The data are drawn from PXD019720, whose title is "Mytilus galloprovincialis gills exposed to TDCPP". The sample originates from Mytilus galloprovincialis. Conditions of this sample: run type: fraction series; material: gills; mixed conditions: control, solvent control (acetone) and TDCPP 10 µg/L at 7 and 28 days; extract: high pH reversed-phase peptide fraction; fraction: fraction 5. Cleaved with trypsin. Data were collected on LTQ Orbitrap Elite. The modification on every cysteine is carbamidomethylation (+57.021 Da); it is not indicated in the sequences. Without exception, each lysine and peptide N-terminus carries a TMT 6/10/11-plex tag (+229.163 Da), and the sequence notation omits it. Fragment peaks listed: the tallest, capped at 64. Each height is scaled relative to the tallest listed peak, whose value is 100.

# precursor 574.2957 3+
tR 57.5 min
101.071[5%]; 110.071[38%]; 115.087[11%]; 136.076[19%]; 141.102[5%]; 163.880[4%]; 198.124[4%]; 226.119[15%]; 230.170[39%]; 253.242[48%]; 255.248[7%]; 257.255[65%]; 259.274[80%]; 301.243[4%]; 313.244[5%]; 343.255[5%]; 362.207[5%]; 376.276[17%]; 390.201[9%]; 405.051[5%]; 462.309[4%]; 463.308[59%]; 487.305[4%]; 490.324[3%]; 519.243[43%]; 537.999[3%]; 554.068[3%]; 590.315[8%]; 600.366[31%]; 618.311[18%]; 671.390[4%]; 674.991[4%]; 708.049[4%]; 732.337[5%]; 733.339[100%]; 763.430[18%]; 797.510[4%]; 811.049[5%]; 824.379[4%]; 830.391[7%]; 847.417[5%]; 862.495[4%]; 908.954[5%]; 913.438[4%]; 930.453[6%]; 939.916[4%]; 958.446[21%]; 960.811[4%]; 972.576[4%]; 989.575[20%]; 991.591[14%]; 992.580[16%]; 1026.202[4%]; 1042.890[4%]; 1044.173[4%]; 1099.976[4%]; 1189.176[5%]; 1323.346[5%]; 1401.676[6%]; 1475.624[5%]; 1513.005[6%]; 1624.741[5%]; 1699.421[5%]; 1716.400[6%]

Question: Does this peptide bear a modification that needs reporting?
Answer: Modifications to report: none.

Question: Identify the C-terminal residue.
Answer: K = lysine.

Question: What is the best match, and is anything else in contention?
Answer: CEVDPQYHSK
Confidence: 99%
Close rivals: none

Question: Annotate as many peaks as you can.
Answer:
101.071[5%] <imm. Q>; 110.071[38%] <imm. H>; 115.087[11%] <?>; 136.076[19%] <imm. Y>; 141.102[5%] <?>; 163.880[4%] <?>; 198.124[4%] <internal-PQ-CO>; 226.119[15%] <internal-PQ>; 230.170[39%] <whole tag>; 253.242[48%] <?>; 255.248[7%] <?>; 257.255[65%] <?>; 259.274[80%] <?>; 301.243[4%] <?>; 313.244[5%] <?>; 343.255[5%] <?>; 362.207[5%] <a1>; 376.276[17%] <y1>; 390.201[9%] <b1>; 405.051[5%] <?>; 462.309[4%] <?>; 463.308[59%] <y2>; 487.305[4%] <?>; 490.324[3%] <?>; 519.243[43%] <b2>; 537.999[3%] <?>; 554.068[3%] <?>; 590.315[8%] <a3>; 600.366[31%] <y3>; 618.311[18%] <b3>; 671.390[4%] <?>; 674.991[4%] <?>; 708.049[4%] <?>; 732.337[5%] <?>; 733.339[100%] <b4>; 763.430[18%] <y4>; 797.510[4%] <?>; 811.049[5%] <?>; 824.379[4%] <?>; 830.391[7%] <b5>; 847.417[5%] <?>; 862.495[4%] <?>; 908.954[5%] <?>; 913.438[4%] <?>; 930.453[6%] <a6>; 939.916[4%] <?>; 958.446[21%] <b6>; 960.811[4%] <?>; 972.576[4%] <?>; 989.575[20%] <?>; 991.591[14%] <?>; 992.580[16%] <?>; 1026.202[4%] <?>; 1042.890[4%] <?>; 1044.173[4%] <?>; 1099.976[4%] <?>; 1189.176[5%] <?>; 1323.346[5%] <?>; 1401.676[6%] <?>; 1475.624[5%] <?>; 1513.005[6%] <?>; 1624.741[5%] <?>; 1699.421[5%] <?>; 1716.400[6%] <?>

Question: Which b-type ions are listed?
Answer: b1, b2, b3, b4, b5 and b6.

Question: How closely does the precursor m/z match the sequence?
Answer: With a calculated m/z of 574.2958, the error comes to -0.2 ppm.

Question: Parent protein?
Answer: K Homology domain-containing protein (MGAL_10B007732, A0A8B6CAW3), residues 1055 to 1064; the same sequence is also encoded elsewhere (other genes: 1).